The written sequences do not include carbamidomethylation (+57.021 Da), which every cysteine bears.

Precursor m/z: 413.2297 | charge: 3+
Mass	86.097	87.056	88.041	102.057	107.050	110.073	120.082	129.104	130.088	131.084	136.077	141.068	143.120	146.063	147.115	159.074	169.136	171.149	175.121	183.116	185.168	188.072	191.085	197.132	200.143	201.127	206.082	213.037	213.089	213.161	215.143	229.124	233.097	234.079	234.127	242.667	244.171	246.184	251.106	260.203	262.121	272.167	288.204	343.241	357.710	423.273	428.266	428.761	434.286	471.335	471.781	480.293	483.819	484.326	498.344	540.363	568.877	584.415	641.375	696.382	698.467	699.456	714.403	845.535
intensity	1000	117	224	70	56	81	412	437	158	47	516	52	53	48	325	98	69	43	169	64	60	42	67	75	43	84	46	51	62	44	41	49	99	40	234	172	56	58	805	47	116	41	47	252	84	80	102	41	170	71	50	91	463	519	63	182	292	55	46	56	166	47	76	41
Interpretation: DYNFNLKPVK
Estimated confidence: 0.98
Modified residues: none | Elemental formula: C58H88N14O16 | Calculated monoisotopic mass: 1236.6503 Da | Precursor mass error: +13.7 ppm | Intensity explained: 57% | From protein: Pre-mRNA-processing-splicing factor 8 (PRPF8, Q6P2Q9) | Taxon: Homo sapiens | Measured neutral mass: 1236.667 Da | Cleavage: one end was not made by the enzyme | Residues whose order the peaks leave open: D1-Y2
What each peak is: 147.115 [y1] | 246.184 [y2] | 343.241 [y3] | 471.335 [y4] | 584.415 [y5] | 698.467 [y6] | 845.535 [y7] | 423.273 [y7²⁺] | 480.293 [y8²⁺] | 129.104 [y1-H2O] | 130.088 [y1-NH3] | 471.781 [y8-NH3²⁺] | 88.041 [a1] | 251.106 [a2] | 169.136 [internal PV-CO] | 197.132 [internal PV] | 234.127 [internal NF-CO] | 262.121 [internal NF] | 86.097 [imm(L/I)] | 87.056 [imm(N)] | 120.082 [imm(F)] | 136.077 [imm(Y)]

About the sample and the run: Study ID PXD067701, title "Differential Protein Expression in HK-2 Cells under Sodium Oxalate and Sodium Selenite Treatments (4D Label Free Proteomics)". Species: Homo sapiens. Sample conditions: strain: HK-2; material: cells; treatment: sodium oxalate. The digestion used trypsin. MS/MS on Q Exactive, fragmentation by HCD.